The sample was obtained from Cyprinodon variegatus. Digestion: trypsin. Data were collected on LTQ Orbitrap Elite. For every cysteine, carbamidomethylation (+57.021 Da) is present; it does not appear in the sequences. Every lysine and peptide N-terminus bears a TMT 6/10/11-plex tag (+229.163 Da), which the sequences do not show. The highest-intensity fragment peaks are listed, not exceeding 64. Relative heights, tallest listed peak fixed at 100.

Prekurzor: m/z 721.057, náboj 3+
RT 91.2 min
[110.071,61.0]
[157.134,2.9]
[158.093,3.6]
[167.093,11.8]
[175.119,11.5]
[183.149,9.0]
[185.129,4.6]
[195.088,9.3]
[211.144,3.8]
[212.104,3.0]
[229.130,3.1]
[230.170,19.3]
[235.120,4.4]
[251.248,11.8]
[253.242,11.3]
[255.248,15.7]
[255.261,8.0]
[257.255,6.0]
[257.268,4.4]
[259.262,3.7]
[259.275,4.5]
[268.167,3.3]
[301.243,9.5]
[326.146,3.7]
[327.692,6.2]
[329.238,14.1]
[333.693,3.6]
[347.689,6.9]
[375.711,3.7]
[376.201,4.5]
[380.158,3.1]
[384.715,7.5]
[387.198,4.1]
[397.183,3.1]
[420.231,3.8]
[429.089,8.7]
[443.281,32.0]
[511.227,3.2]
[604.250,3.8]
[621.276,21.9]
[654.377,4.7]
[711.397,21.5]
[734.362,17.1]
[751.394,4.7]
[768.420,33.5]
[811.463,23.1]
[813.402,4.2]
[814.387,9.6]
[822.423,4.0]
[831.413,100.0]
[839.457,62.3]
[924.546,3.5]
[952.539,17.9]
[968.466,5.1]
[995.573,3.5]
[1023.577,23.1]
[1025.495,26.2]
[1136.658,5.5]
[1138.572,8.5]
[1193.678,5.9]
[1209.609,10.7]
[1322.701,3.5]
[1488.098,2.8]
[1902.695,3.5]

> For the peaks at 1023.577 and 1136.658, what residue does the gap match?
The step is 113.081; leucine or isoleucine (L/I) has residue mass 113.084 and matches it.

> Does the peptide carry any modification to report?
Negative.

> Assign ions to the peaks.
175.119 y1
621.276 y6
734.362 y7
831.413 y8
968.466 y9
1025.495 y10
1138.572 y11
1209.609 y12
1322.701 y13
329.238 b1
443.281 b2
654.377 b4
711.397 b5
768.420 b6
839.457 b7
952.539 b8
1023.577 b9
1136.658 b10
1193.678 b11
158.093 y1-NH3
229.130 y2-NH3
387.198 y4-NH3
604.250 y6-NH3
813.402 y8-H2O
814.387 y8-NH3
751.394 b6-NH3
822.423 b7-NH3
301.243 a1
811.463 a7
924.546 a8
157.134 int. AI-CO
167.093 int. GH-CO
183.149 int. PL-CO
185.129 int. AI
195.088 int. GH
211.144 int. PL
212.104 int. NP
235.120 int. HP
268.167 int. PLG
326.146 int. NPN
397.183 int. PNGGA
110.071 imm. H
230.170 intact tag

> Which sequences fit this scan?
{"VNPNGGAIALGHPLGCTGAR": 0.99}

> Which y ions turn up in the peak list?
y1, y6, y7, y8, y9, y10, y11, y12 and y13.

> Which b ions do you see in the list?
b1, b2, b4, b5, b6, b7, b8, b9, b10 and b11.

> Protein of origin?
Acetyl-CoA acyltransferase 1 (A0A3Q2CLQ9), residues 367 to 386 (not unique: other genes encoding it, 1).